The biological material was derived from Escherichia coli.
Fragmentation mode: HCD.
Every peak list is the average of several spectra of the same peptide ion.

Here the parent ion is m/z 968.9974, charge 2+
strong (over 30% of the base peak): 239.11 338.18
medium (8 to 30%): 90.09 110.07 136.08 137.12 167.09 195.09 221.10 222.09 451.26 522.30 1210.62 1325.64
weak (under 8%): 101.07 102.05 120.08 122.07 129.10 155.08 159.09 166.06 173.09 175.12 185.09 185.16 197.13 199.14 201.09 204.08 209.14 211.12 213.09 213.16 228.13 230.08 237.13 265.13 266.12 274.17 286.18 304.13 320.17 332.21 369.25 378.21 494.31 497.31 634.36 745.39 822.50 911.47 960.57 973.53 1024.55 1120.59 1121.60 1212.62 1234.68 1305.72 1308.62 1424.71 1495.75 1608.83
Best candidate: THVLAVN[Deamidated]GEIYN[Deamidated]HQALR (confidence 0.40) or THVLAVN[Deamidated]GEIYNHQ[Deamidated]ALR (confidence 0.35) or THVLAVNGEIYN[Deamidated]HQ[Deamidated]ALR (confidence 0.15)
Localization is not certain.
Protein: Asparagine synthetase B [glutamine-hydrolyzing] (asnB, P22106)
Position in protein: 69-85
Fragment ions (first sequence): 101.07 immonium Q | 102.05 immonium E | 110.07 immonium H | 136.08 immonium Y | 175.12 y1 | 185.16 internal VL-CO | 209.14 internal HV-CO | 211.12 a2 | 213.16 internal VL | 221.10 b2-H2O | 237.13 internal HV | 239.11 b2 | 266.12 internal HQ | 320.17 b3-H2O | 338.18 b3 | 451.26 b4 | 494.31 a5 | 522.30 b5